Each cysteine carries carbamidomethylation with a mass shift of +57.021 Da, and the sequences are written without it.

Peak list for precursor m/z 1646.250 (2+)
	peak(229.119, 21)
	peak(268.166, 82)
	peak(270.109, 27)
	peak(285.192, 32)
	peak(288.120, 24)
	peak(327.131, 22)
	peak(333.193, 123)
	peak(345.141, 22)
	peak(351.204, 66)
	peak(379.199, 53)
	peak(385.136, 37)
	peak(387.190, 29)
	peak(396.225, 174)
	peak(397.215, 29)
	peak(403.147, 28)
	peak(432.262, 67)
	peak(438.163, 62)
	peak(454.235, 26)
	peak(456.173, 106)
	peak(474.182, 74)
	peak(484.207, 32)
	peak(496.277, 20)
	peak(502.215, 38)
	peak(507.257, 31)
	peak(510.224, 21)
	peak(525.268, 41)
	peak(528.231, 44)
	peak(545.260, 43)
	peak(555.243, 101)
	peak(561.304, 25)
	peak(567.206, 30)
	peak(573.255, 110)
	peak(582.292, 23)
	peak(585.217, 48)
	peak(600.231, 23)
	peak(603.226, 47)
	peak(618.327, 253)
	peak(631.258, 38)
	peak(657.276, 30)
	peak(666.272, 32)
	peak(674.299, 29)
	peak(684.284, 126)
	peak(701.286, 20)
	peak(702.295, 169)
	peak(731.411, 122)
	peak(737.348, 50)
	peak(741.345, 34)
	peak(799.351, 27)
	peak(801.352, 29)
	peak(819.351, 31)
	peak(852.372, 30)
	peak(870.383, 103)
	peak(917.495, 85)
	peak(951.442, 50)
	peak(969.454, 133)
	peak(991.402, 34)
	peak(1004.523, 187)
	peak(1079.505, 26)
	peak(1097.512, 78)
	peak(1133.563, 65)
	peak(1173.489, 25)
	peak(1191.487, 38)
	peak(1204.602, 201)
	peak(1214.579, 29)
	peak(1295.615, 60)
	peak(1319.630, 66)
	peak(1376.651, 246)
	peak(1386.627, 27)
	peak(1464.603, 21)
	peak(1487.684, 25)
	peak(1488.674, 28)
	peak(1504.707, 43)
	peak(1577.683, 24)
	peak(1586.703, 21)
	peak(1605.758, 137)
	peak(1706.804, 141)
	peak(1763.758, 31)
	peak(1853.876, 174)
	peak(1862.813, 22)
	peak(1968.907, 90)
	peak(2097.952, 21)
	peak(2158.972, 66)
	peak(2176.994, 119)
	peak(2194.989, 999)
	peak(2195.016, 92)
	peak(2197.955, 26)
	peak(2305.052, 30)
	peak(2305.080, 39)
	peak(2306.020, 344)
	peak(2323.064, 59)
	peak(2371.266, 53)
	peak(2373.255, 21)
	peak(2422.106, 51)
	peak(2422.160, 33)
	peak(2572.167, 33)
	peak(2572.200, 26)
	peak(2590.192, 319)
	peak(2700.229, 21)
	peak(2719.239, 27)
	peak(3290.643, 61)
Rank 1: ADGTEVEPAVQPEDFTTQGDAESWIGEVWK (prob. 98%)
Mods: none
Formula: C145H211N35O53
Calculated mass: 3290.4891 Da
Explained intensity: 77%
Protein match: Uncharacterized protein (SRIMR7_30160, A0ABY3Z8P1)
Organism: Streptomyces rimosus
Residues the ladder does not order: A1-T4, W29-K30
Explained peaks:
internal-EV	229.119
internal-PAV	268.166
internal-GTE-H2O	270.109
internal-GTE	288.120
b4-H2O	327.131
y2	333.193
b4	345.141
internal-GTEV	387.190
internal-PAVQ	396.225
internal-DGTE	403.147
y3	432.262
b5-H2O	456.173
b5	474.182
a6	545.260
b6-H2O	555.243
y4	561.304
b6	573.255
y5	618.327
a7	674.299
b7-H2O	684.284
b7	702.295
y6	731.411
b8	799.351
b9-H2O	852.372
b9	870.383
y7	917.495
b10-H2O	951.442
b10	969.454
y8	1004.523
b11-H2O	1079.505
b11	1097.512
y9	1133.563
y10	1204.602
y23++	1295.615
y11	1319.630
y12	1376.651
y13-NH3	1487.684
y13	1504.707
y14	1605.758
y15	1706.804
y16	1853.876
y17	1968.907
y18	2097.952
y19-H2O	2176.994
y19	2194.989
y20-H2O	2305.052
y20-NH3	2306.020
y20	2323.064
y21	2422.106
y23-H2O	2572.200
y23	2590.192
y24	2719.239

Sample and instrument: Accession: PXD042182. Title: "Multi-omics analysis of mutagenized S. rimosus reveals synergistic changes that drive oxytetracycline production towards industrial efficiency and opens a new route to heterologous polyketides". The sample material stems from Streptomyces rimosus subsp. rimosus. Conditions of this sample: material: cells. For digestion, trypsin was used. Which instrument? Q Exactive HF. Multiply charged fragments may be listed at their singly charged m/z, since the data were charge-deconvoluted.